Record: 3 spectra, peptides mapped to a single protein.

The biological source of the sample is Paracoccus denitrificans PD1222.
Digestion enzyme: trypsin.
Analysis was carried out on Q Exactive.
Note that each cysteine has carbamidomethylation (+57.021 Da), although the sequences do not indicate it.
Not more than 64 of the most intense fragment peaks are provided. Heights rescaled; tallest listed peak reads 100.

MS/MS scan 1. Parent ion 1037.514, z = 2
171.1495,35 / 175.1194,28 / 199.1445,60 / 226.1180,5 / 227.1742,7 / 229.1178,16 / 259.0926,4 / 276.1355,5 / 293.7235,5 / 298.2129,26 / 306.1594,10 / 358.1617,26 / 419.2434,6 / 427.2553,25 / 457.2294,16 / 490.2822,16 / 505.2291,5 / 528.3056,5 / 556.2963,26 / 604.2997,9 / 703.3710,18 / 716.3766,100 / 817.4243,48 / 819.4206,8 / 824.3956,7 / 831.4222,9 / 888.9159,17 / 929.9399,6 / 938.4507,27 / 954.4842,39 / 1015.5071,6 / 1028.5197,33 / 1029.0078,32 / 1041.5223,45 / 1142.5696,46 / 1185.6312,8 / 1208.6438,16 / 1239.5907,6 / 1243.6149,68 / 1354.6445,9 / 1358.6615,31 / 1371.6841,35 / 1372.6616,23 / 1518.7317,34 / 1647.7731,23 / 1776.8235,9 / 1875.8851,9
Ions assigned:
* 175.1194 = y1
* 306.1594 = y2
* 419.2434 = y3
* 490.2822 = y4
* 716.3766 = y6
* 817.4243 = y7
* 954.4842 = y8
* 1041.5223 = y9
* 1142.5696 = y10
* 1243.6149 = y11
* 1371.6841 = y12
* 1518.7317 = y13
* 1647.7731 = y14
* 824.3956 = y14++
* 1776.8235 = y15
* 888.9159 = y15++
* 1875.8851 = y16
* 938.4507 = y16++
* 199.1445 = b2
* 298.2129 = b3
* 427.2553 = b4
* 556.2963 = b5
* 703.3710 = b6
* 831.4222 = b7
* 1358.6615 = b12
* 1354.6445 = y12-NH3
* 929.9399 = y16-NH3++
* 1015.5071 = b9-H2O
* 1239.5907 = b11-H2O
* 171.1495 = a2
* 528.3056 = a5
* 1028.5197 = precursor-H2O++
* 1029.0078 = precursor-NH3++
* 229.1178 = int(VE)
* 259.0926 = int(EE)
* 276.1355 = int(FQ)
* 358.1617 = int(VEE)
* 457.2294 = int(VVEE)
* 505.2291 = int(VEEF)
Putative IDs:
1) VVVEEFQTTSHTPEALMR (very high)

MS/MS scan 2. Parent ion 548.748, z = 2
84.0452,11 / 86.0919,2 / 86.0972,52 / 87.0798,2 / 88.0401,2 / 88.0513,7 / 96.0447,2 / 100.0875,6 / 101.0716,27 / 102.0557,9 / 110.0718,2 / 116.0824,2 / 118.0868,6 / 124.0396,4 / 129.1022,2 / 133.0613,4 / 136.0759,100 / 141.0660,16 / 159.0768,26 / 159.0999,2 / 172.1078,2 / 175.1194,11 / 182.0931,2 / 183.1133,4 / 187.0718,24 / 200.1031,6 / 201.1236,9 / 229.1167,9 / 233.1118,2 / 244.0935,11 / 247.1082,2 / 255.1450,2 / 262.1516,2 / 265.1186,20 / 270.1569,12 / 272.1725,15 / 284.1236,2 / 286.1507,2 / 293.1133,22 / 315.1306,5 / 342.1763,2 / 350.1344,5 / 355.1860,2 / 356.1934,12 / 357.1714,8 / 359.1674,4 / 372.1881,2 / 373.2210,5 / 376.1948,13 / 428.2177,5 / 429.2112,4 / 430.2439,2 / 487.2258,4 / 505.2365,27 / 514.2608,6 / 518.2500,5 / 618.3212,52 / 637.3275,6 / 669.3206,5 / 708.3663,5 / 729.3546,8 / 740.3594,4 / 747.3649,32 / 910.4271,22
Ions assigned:
* 175.1194 = y1
* 262.1516 = y2
* 376.1948 = y3
* 505.2365 = y4
* 618.3212 = y5
* 747.3649 = y6
* 910.4271 = y7
* 187.0718 = b2
* 350.1344 = b3
* 359.1674 = y3-NH3
* 487.2258 = y4-H2O
* 729.3546 = y6-H2O
* 159.0768 = a2
* 244.0935 = int(EN)
* 265.1186 = int(EY-CO)
* 293.1133 = int(EY)
* 84.0452 = immonium E-H2O
* 86.0972 = immonium L/I
* 102.0557 = immonium E
* 136.0759 = immonium Y
Putative IDs:
1) GEYELENSR (very high)

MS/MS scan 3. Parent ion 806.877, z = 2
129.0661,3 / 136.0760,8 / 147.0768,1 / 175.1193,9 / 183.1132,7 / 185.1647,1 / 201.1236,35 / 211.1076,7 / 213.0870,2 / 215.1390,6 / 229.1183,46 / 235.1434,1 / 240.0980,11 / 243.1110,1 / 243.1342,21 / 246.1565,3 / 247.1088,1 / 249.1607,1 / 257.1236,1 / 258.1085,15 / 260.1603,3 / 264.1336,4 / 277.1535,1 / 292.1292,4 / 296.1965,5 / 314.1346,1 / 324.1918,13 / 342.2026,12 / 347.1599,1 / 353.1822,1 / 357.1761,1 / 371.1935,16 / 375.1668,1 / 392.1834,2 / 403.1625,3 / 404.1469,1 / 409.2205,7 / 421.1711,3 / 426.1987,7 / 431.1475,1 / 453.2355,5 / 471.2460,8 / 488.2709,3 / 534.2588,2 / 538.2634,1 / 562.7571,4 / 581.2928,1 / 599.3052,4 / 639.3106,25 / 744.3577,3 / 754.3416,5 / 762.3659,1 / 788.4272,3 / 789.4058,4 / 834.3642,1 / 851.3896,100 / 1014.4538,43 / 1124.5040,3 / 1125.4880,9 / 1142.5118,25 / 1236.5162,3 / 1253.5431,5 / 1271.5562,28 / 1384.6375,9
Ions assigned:
* 175.1193 = y1
* 246.1565 = y2
* 409.2205 = y3
* 538.2634 = y4
* 639.3106 = y5
* 754.3416 = y6
* 851.3896 = y7
* 426.1987 = y7++
* 1014.4538 = y8
* 1142.5118 = y9
* 1271.5562 = y10
* 1384.6375 = y11
* 229.1183 = b2
* 342.2026 = b3
* 471.2460 = b4
* 599.3052 = b5
* 762.3659 = b6
* 834.3642 = y7-NH3
* 1124.5040 = y9-H2O
* 1125.4880 = y9-NH3
* 562.7571 = y9-H2O++
* 1253.5431 = y10-H2O
* 211.1076 = b2-H2O
* 324.1918 = b3-H2O
* 453.2355 = b4-H2O
* 581.2928 = b5-H2O
* 744.3577 = b6-H2O
* 201.1236 = a2
* 213.0870 = int(PD)
* 215.1390 = int(IE-CO)
* 240.0980 = int(EQ-H2O)
* 243.1342 = int(IE)
* 258.1085 = int(EQ)
* 264.1336 = int(QY-CO)
* 292.1292 = int(QY)
* 314.1346 = int(PDT)
* 353.1822 = int(IEQ-H2O)
* 371.1935 = int(IEQ)
* 403.1625 = int(EQY-H2O)
* 421.1711 = int(EQY)
* 534.2588 = int(IEQY)
* 136.0760 = immonium Y
Putative IDs:
1) EVIEQYPDTEYAR (very high)

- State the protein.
  Outer membrane protein assembly factor BamD (bamD, A1BAK5).

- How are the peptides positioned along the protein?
  GEYELENSR (45-53), EVIEQYPDTEYAR (146-158), VVVEEFQTTSHTPEALMR (197-214).

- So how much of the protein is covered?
  Covered residues: 40/280 (14%).